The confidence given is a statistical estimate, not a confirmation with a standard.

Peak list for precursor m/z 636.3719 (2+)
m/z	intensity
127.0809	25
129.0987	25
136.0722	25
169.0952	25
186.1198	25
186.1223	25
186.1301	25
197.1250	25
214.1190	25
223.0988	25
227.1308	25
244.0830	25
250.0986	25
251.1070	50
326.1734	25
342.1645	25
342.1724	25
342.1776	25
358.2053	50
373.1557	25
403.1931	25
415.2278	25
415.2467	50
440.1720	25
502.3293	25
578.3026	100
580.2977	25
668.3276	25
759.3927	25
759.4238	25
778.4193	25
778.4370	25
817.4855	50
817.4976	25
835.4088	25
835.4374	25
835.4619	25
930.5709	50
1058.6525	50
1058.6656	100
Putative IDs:
- NVQLTVDQVKK [90%]
Molecular formula: C55H98N16O18
Calculated monoisotopic mass: 1270.7245 Da
Explained intensity: 15%
Bond coverage: 4 of 10
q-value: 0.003
Neutral mass: 1270.729 Da
Order taken from the database: N1-V2, T5-D7, Q8-K11
Interpreted peaks:
  186.12 a2+
  214.12 b2+
  342.18 b3+
  502.33 y4+
  817.49 y7+
  930.57 y8+

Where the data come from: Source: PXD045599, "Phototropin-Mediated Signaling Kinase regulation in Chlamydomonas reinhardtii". The sample is from Chlamydomonas reinhardtii. The protease used was trypsin. Instrument | TripleTOF 5600.